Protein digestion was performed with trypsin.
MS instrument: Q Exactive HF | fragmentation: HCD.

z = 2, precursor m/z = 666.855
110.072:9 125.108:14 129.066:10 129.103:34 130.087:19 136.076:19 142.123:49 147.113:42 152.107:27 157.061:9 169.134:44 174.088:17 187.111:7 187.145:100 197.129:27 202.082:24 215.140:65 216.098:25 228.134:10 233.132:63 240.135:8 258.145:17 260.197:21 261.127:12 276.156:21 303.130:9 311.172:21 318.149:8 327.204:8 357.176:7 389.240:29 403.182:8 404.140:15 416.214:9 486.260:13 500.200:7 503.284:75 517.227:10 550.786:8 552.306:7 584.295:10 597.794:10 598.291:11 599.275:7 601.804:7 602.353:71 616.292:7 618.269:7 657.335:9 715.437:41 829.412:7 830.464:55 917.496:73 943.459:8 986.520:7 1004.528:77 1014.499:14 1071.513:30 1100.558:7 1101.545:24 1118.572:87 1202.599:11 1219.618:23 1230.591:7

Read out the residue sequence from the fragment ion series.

Precursor record: m/z 666.855 | charge 2+ | neutral mass 1331.695 Da.

y ions: C-terminus first, starting mass water plus a proton (19.018):
y1 147.113: +128.095 = K
y2 276.156: +129.043 = E
y3 389.240: +113.084 = L/I
y4 503.284: +114.044 = N
y5 602.353: +99.069 = V
y6 715.437: +113.084 = L/I
y7 830.464: +115.027 = D
y8 917.496: +87.032 = S
y9 1004.528: +87.032 = S
y10 1118.572: +114.044 = N
y11 1219.618: +101.046 = T
Taking the last y ion from MH+ leaves 113.08 = L/I

b series, read from the N-terminus, beginning at a proton (1.007):
b2 215.140: +214.133 = possibly L/I + T
b4 416.214: +201.074 = possibly N + S
b6 618.269: +202.055 = possibly D + S

The spectrum matches LTNSSDIVNLEK, whose calculated mass is 1331.693 Da. These steps cannot tell L from I.

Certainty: near certain
Fragment assignments: 129.103 is y1-H2O, 130.087 is y1-NH3, 147.113 is y1, 174.088 is int. NS-CO, 187.145 is a2, 197.129 is b2-H2O, 202.082 is int. NS, 215.140 is b2, 216.098 is int. TN, 228.134 is int. NL, 258.145 is y2-H2O, 276.156 is y2, 303.130 is int. TNS, 311.172 is b3-H2O, 327.204 is int. IVN, 357.176 is int. NLE, 389.240 is y3, 403.182 is int. SSDI, 404.140 is int. NSSD, 416.214 is b4, 486.260 is y4-NH3, 503.284 is y4, 550.786 is y10-H2O 2+, 601.804 is y11-NH3 2+, 602.353 is y5, 618.269 is b6, 715.437 is y6, 830.464 is y7, 917.496 is y8, 986.520 is y9-H2O, 1004.528 is y9, 1100.558 is y10-H2O, 1101.545 is y10-NH3, 1118.572 is y10, 1202.599 is y11-NH3, 1219.618 is y11